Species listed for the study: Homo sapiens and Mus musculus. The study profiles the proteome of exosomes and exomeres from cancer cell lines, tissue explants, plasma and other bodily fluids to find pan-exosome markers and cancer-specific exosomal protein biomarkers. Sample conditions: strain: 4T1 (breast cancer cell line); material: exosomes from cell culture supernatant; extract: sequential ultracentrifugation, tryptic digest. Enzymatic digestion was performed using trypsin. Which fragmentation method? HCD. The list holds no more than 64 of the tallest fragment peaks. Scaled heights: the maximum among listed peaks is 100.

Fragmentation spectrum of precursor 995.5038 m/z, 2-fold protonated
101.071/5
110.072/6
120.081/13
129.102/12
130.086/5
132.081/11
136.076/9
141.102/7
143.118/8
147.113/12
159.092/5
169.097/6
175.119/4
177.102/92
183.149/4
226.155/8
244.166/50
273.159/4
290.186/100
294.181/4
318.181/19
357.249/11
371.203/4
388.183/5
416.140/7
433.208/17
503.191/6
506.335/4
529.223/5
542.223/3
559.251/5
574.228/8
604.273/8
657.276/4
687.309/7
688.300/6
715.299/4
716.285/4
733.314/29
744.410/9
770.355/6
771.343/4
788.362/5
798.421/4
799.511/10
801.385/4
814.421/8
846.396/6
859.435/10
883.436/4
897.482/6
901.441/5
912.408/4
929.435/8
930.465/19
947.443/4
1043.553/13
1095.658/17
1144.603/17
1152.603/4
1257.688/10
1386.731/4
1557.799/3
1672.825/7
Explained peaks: 290.186 [a2], 177.102 [a1], 244.166 [y2], 733.314 [b6], 930.465 [y8], 318.181 [b2], 433.208 [b3], 1144.603 [y10], 120.081 [immonium F], 1043.553 [y9], 129.102 [y1-H2O], 147.113 [y1], 357.249 [y3], 859.435 [y7], 1257.688 [y11], 744.410 [y6], 604.273 [b5], 226.155 [y2-H2O], 929.435 [b8-H2O], 416.140 [internal-DGNE], 1672.825 [y15], 503.191 [internal-DC[Carbamidomethyl]NL], 846.396 [b7], 130.086 [y1-NH3], 1386.731 [y12], 947.443 [b8], 716.285 [b6-NH3], 715.299 [b6-H2O], 1557.799 [y14]
Likeliest peptide: [Carbamidomethyl]-FLDGNELTLADC[Carbamidomethyl]NLLPK
Match confidence: fair, 70%
Observed mass: 1988.993 Da